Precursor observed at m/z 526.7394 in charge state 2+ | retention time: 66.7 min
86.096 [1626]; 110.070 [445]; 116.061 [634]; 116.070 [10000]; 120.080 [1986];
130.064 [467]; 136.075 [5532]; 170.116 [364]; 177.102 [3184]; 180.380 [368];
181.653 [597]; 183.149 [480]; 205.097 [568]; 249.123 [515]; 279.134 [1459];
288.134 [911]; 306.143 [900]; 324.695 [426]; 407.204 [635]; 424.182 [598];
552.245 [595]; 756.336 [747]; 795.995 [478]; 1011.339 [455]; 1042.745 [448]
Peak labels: y1 at 116.070; immonium F at 120.080; immonium Y at 136.075; a2 at 177.102; b2 at 205.097; internal-FT at 249.123; y2 at 279.134; b3-H2O at 288.134; b3 at 306.143; b7-H2O at 756.336
Ranked matches:
  GFTFTGYYP (secure)
Modifications: none
Molecular formula: C53H65N9O14
Calculated mass: 1051.4651 Da
Bonds covered: 4 of 8
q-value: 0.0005
Measured neutral mass: 1051.464 Da

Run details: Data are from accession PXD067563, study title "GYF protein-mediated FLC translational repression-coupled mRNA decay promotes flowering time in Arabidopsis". Species: Arabidopsis thaliana. Protease: trypsin. Instrument: Orbitrap Eclipse; fragmentation: HCD.